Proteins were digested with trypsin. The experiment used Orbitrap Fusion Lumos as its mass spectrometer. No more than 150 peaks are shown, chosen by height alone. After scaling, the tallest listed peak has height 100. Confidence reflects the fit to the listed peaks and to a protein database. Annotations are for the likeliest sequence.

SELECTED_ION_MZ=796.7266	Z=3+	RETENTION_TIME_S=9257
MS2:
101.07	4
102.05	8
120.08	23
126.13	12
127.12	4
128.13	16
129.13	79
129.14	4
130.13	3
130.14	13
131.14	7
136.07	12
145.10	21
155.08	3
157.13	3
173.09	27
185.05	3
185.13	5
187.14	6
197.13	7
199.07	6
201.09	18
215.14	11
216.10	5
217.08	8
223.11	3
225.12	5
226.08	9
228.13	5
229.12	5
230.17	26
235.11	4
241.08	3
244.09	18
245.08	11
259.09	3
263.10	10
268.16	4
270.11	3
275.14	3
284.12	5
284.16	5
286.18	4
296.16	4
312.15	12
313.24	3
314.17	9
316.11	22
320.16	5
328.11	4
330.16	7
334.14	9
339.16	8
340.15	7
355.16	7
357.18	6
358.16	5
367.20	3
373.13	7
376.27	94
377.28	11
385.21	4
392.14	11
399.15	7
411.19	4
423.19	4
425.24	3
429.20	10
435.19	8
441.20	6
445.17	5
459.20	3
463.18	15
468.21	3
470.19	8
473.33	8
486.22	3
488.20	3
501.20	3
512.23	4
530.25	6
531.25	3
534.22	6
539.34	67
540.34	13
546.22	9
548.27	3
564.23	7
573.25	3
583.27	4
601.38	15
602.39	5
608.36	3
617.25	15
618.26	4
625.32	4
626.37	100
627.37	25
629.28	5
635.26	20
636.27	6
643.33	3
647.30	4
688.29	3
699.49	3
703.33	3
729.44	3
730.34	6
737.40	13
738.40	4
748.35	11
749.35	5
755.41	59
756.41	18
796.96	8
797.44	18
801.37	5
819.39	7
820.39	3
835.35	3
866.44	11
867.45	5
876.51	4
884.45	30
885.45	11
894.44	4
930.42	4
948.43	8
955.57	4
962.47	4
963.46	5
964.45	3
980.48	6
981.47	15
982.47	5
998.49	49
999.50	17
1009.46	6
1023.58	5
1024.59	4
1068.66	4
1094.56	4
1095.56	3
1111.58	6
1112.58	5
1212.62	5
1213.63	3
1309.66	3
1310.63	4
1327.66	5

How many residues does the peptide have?
Length: 19 residues.

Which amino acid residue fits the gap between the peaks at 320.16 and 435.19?
Observed 115.03, residue mass 115.03, matched to aspartate (D).

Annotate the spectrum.
  376.27 y_1
  539.34 y_2
  626.37 y_3
  755.41 y_4
  884.45 y_5
  998.49 y_6
  1111.58 y_7
  1212.62 y_8
  1327.66 y_9
  173.09 b_2
  320.16 b_3
  435.19 b_4
  564.23 b_5
  635.26 b_6
  748.35 b_7
  819.39 b_8
  948.43 b_9
  608.36 y_3-H2O
  737.40 y_4-H2O
  866.44 y_5-H2O
  980.48 y_6-H2O
  981.47 y_6-NH3
  1094.56 y_7-NH3
  1310.63 y_9-NH3
  155.08 b_2-H2O
  546.22 b_5-H2O
  617.25 b_6-H2O
  730.34 b_7-H2O
  801.37 b_8-H2O
  930.42 b_9-H2O
  145.10 a_2
  157.13 AI-CO internal
  185.13 AI internal
  187.14 TL-CO internal
  197.13 TL-H2O internal
  199.07 DT-H2O internal
  201.09 EA internal
  215.14 TL internal
  216.10 NE-CO internal
  217.08 DT internal
  226.08 NE-H2O internal
  228.13 LN internal
  229.12 LD internal
  235.11 FD-CO internal
  241.08 EE-H2O internal
  244.09 NE internal
  245.08 DE internal
  259.09 EE internal
  263.10 FD internal
  296.16 EAI-H2O internal
  312.15 LDT-H2O internal
  314.17 EAI internal
  316.11 DEA internal
  330.16 LDT internal
  334.14 AFD internal
  339.16 LNE-H2O internal
  340.15 ELD-H2O internal
  357.18 LNE internal
  358.16 ELD internal
  373.13 NEE internal
  385.21 EAIA internal
  392.14 FDE internal
  429.20 DEAI internal
  459.20 ELDT internal
  463.18 AFDE internal
  486.22 LNEE internal
  102.05 Imm-E
  120.08 Imm-F
  136.07 Imm-Y
  230.17 cleaved tag
  126.13 tag reporter
  127.12 tag reporter
  128.13 tag reporter
  129.13 tag reporter
  129.14 tag reporter
  130.13 tag reporter
  130.14 tag reporter
  131.14 tag reporter
  377.28 y_1 iso1
  540.34 y_2 iso1
  618.26 b_6-H2O iso1
  627.37 y_3 iso1
  636.27 b_6 iso1
  738.40 y_4-H2O iso1
  749.35 b_7 iso1
  756.41 y_4 iso1
  820.39 b_8 iso1
  867.45 y_5-H2O iso1
  885.45 y_5 iso1
  982.47 y_6-NH3 iso1
  999.50 y_6 iso1
  1095.56 y_7-NH3 iso1
  1112.58 y_7 iso1
  1213.63 y_8 iso1

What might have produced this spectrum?
TAFDEAIAELDTLNEESYK(+229.16)
Chance of being right: 99%

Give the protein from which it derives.
14-3-3 domain-containing protein (YWHAB, A0ABI7YDN1), residues 226 to 244.

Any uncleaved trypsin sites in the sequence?
Count: 0.

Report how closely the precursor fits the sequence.
The deviation from the calculated m/z of 796.7267 is -0.1 ppm.

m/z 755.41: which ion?
m/z 755.41 corresponds to y_4, i.e. the last 4 residues (ESYK), charge 1+.